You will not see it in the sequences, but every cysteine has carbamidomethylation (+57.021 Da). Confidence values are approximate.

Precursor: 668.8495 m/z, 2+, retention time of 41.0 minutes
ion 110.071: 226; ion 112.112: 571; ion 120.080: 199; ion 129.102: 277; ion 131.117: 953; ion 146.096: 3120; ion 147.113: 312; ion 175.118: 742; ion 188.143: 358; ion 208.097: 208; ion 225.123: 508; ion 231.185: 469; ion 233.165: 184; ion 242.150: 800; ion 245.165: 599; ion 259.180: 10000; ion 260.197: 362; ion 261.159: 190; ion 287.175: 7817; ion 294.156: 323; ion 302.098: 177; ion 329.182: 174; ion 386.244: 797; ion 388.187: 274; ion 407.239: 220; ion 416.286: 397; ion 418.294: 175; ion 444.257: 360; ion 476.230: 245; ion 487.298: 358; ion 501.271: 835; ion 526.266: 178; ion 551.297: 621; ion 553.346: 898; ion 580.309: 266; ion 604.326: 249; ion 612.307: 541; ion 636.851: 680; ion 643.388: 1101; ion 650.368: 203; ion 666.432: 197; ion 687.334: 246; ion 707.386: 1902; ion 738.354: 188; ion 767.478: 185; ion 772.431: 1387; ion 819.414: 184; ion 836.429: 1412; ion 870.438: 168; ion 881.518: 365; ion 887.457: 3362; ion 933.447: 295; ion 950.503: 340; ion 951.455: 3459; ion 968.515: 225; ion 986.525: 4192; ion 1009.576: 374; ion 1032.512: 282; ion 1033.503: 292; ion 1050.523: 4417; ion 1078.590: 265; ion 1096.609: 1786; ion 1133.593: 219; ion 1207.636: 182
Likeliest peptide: (+26)-IFVDEGVTM(ox)KR [30%] / anything else [70%]
Fragment assignments: 175.118 y1, 551.297 y4, 650.368 y5, 707.386 y6, 836.429 y7, 951.455 y8, 476.230 y8++, 1050.523 y9, 287.175 b2, 386.244 b3, 501.271 b4, 687.334 b6, 887.457 b8, 487.298 y4-CH4SO, 643.388 y6-CH4SO, 772.431 y7-CH4SO, 933.447 y8-H2O, 986.525 y9-CH4SO, 1032.512 y9-H2O, 1033.503 y9-NH3, 1133.593 y10-CH4SO, 612.307 b5-H2O, 112.112 a1, 259.180 a2, 636.851 precursor-CH4SO++, 302.098 DEG internal, 120.080 immonium F

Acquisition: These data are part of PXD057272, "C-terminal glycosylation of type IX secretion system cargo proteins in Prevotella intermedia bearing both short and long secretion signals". The specimen is from Prevotella intermedia ATCC 25611 = DSM 20706. The sample was digested using trypsin. The instrument used was Orbitrap Fusion Lumos.